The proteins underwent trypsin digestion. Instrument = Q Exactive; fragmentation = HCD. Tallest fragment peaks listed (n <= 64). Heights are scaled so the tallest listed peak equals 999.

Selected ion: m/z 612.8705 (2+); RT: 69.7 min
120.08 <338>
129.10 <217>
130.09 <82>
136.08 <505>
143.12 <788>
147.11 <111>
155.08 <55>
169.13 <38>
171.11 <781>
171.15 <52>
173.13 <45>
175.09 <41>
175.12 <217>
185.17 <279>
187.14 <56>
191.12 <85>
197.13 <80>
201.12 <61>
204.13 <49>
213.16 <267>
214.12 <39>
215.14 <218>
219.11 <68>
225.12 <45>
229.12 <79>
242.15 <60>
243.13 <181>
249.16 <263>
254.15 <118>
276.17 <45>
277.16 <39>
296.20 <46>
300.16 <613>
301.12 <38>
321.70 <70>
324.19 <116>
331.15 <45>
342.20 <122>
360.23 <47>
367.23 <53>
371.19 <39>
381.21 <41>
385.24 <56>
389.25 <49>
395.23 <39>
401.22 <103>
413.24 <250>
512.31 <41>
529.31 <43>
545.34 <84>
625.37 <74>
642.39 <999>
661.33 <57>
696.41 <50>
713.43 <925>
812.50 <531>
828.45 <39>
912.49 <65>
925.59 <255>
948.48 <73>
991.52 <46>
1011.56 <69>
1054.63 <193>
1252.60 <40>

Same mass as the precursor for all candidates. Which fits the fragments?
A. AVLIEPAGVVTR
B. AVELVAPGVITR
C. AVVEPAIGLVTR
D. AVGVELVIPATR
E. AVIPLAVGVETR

B
For the b and y ions, the match counts are 5 for A, 14 for B, 5 for C, 5 for D and 4 for E.

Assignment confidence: very strong
Labelled peaks:
642.39 → y6
713.43 → y7
143.12 → a2
171.11 → b2
300.16 → b3
812.50 → y8
185.17 → internal-LV-CO
213.16 → internal-LV
925.59 → y9
413.24 → b4
215.14 → internal-IT
175.12 → y1
1054.63 → y10
243.13 → internal-EL
342.20 → internal-VEL
254.15 → internal-PGV
324.19 → internal-VEL-H2O
545.34 → y5
197.13 → internal-IT-H2O
229.12 → internal-VE
625.37 → y6-NH3
321.70 → y6²⁺
201.12 → internal-VE-CO
187.14 → internal-IT-CO
385.24 → a4
155.08 → internal-PG
367.23 → internal-PGVI
696.41 → y7-NH3
389.25 → y3
276.17 → y2
225.12 → internal-EL-H2O
512.31 → b5
395.23 → b4-H2O